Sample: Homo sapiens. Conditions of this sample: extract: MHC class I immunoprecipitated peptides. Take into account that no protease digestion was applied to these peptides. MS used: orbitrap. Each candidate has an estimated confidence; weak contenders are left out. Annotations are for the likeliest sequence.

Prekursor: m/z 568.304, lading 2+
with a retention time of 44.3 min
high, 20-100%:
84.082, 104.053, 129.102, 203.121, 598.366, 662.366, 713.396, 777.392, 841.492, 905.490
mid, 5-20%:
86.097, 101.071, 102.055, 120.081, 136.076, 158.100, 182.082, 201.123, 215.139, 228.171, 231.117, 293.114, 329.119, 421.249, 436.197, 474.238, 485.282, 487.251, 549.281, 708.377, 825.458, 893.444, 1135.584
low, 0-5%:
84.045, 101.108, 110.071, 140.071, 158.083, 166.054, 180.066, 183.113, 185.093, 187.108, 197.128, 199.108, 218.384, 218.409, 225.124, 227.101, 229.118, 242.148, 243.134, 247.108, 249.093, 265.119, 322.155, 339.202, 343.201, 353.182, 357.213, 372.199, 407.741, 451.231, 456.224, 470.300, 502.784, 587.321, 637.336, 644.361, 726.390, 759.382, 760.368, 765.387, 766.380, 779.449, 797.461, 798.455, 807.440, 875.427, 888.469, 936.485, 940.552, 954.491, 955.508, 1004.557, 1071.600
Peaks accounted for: 166.054 -> y1; 322.155 -> y2; 436.197 -> y3; 549.281 -> y4; 662.366 -> y5; 777.392 -> y6; 905.490 -> y7; 1004.557 -> y8; 502.784 -> y8^2; 231.117 -> b2; 474.238 -> b4; 587.321 -> b5; 102.055 -> y1-64; 372.199 -> y3-64; 485.282 -> y4-64; 598.366 -> y5-64; 713.396 -> y6-64; 759.382 -> y6-18; 760.368 -> y6-17; 841.492 -> y7-64; 888.469 -> y7-17; 940.552 -> y8-64; 456.224 -> b4-18; 203.121 -> a2; 343.201 -> internal VKD; 357.213 -> internal KDL; 470.300 -> internal KDLI; 84.082 -> imm K-17; 86.097 -> imm L/I; 101.108 -> imm K; 104.053 -> imm M
Putative peptide: MVKDLINRM(+15.99)
Confidence: firm
Alternative assignments: -
Modifications: oxidation on M9 | Formula: C47H86N14O14S2 | Calculated mass: 1134.5889 Da | Explained intensity: 59% | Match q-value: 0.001 | Source protein: Vigilin (HDLBP, Q00341) | Location: 427-435 | Measured neutral mass: 1134.593 Da | Order not shown by the fragments: none